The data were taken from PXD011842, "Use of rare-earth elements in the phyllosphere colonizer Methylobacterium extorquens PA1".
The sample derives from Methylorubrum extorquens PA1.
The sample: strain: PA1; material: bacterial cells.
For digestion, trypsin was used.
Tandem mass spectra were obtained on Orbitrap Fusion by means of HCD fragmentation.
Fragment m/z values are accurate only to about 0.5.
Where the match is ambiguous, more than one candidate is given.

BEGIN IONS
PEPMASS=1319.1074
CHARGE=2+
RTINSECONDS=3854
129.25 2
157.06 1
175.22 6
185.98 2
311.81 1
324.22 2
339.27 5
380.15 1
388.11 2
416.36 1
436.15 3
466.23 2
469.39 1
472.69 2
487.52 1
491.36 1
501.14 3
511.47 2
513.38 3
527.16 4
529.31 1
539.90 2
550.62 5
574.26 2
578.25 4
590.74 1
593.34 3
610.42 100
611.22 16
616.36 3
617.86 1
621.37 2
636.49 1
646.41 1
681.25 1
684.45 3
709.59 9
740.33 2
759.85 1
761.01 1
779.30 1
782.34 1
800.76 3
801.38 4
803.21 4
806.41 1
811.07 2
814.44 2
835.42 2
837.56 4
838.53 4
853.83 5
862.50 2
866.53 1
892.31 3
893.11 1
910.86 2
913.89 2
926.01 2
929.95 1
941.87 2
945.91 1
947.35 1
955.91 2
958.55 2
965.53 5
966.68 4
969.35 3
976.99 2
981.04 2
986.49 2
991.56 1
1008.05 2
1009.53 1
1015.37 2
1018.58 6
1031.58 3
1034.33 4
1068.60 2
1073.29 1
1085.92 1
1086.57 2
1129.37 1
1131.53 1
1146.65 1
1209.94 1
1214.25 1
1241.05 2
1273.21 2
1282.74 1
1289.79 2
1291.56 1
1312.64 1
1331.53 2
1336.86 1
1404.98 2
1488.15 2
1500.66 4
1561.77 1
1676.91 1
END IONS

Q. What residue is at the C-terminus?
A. The residue is arginine (R).

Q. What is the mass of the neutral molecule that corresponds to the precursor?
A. 2636.200 Da; that is (m/z − 1.00728) times 2.

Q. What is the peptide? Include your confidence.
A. {"LDNSADDDDDSAGGPNLQQVPPQLR": "99%"}

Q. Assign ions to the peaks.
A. [(175.22, "y1"), (501.14, "b5"), (513.38, "y4"), (593.34, "y5-NH3"), (610.42, "y5"), (616.36, "b6"), (709.59, "y6"), (837.56, "y7"), (965.53, "y8"), (966.68, "y8 isotope")]

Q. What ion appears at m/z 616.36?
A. m/z 616.36 is identified as b6, representing the first 6 residues (LDNSAD), charge 1+.

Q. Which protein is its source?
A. Probable periplasmic serine endoprotease DegP-like (degP, A0A1P8QMN7), residues 73 to 97.